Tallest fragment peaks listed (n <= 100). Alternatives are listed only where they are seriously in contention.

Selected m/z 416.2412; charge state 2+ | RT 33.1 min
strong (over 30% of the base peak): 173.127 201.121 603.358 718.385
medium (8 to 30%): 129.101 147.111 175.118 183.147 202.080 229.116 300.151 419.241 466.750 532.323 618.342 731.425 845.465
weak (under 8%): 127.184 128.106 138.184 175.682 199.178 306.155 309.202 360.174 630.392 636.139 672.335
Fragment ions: 175.118 y1 +R, 306.155 y2 +M, 419.241 y3 +L, 532.323 y4 +L, 603.358 y5 +A, 718.385 y6 +D, 229.116 b2 +ID, 300.151 b3 +A, 201.121 a2
Suggested sequence: IDALLMR (confidence 0.50) / LDALIMR (confidence 0.50)
Mass alone cannot separate the I and L versions.
Observed mass: 830.468 Da

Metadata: The digest was prepared with trypsin. Tandem mass spectra were obtained on Orbitrap Exploris 480 by means of HCD fragmentation.